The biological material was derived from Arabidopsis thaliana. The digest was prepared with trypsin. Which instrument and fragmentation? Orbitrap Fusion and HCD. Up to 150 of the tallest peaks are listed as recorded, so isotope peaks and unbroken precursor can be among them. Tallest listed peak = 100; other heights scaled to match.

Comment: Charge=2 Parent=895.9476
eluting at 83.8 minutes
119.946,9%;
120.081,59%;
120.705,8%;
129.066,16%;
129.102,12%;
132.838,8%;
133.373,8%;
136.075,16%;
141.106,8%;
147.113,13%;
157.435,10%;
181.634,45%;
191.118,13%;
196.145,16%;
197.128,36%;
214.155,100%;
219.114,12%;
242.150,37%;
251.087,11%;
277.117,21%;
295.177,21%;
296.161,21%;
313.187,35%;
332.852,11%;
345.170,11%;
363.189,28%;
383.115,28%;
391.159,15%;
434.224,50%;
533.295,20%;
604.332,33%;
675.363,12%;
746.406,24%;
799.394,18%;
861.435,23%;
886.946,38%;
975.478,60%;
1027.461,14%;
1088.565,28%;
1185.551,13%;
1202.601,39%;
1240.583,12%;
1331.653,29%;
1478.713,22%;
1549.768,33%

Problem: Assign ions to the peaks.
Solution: 147.113 y1+, 363.189 y3+, 434.224 y4+, 533.295 y5+, 604.332 y6+, 675.363 y7+, 746.406 y8+, 861.435 y9+, 975.478 y10+, 1088.565 y11+, 1202.601 y12+, 1331.653 y13+, 1478.713 y14+, 1549.768 y15+, 242.150 b2+, 313.187 b3+, 129.102 y1-H2O+, 295.177 b3-H2O+, 296.161 b3-NH3+, 799.394 b7-NH3+, 1240.583 b12-H2O+, 214.155 a2+, 886.946 precursor-H2O++, 191.118 int(AF-CO), 219.114 int(AF), 277.117 int(FE), 391.159 int(FEN), 120.081 imm(F)

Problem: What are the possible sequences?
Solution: QIAFENLNDAAAVASEK
Confidence: 0.99
Other contenders: none

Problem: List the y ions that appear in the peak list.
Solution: y1, y3, y4, y5, y6, y7, y8, y9, y10, y11, y12, y13, y14 and y15.